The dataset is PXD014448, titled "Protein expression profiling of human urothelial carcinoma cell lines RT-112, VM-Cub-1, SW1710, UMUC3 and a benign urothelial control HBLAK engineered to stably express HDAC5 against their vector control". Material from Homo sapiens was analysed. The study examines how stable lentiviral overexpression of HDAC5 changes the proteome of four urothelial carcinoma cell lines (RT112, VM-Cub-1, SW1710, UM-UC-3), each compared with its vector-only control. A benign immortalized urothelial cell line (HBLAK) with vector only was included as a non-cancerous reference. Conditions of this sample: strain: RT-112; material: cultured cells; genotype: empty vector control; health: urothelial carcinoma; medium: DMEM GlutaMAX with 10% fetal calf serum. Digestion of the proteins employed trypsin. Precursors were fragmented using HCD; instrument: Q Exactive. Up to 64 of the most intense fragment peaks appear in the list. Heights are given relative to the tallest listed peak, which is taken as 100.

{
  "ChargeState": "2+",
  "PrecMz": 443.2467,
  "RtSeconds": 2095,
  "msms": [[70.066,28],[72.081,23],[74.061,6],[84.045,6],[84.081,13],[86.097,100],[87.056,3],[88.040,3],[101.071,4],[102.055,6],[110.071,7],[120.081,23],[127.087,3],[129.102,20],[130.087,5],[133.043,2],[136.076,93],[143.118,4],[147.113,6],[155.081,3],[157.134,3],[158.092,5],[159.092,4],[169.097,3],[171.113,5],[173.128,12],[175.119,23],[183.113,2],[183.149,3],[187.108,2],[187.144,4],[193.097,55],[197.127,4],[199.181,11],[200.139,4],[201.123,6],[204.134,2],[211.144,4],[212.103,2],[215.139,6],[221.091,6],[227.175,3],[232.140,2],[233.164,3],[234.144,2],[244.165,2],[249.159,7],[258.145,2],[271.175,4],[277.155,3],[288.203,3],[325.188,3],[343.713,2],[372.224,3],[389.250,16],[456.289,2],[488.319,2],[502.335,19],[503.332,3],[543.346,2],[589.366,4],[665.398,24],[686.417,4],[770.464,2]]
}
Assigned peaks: {"y1+": 175.12, "y2+": 288.20, "y3+": 389.25, "y4+": 502.34, "y5+": 665.40, "b2+": 221.09, "y1-NH3+": 158.09, "y2-NH3+": 271.18, "y3-NH3+": 372.22, "a2+": 193.10, "internal-LT-CO": 187.14, "internal-LT-H2O": 197.13, "internal-LT": 215.14, "internal-YL-CO": 249.16, "internal-YL": 277.16, "imm T": 74.06, "imm L/I": 86.10, "imm Y": 136.08}
Potential peptides:
1) GYYLTLR (very strong, 99%)
Calculated monoisotopic mass: 884.4756 Da
Precursor error: +3.7 ppm
Explained intensity: 59%
Bond coverage: 5 of 6
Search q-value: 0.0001
From protein: Uroplakin-3b-like protein 1 (UPK3BL1, B0FP48)
Position in protein: 115-121
Organism: Homo sapiens
Precursor neutral mass: 884.479 Da
Order not shown by the fragments: G1-Y2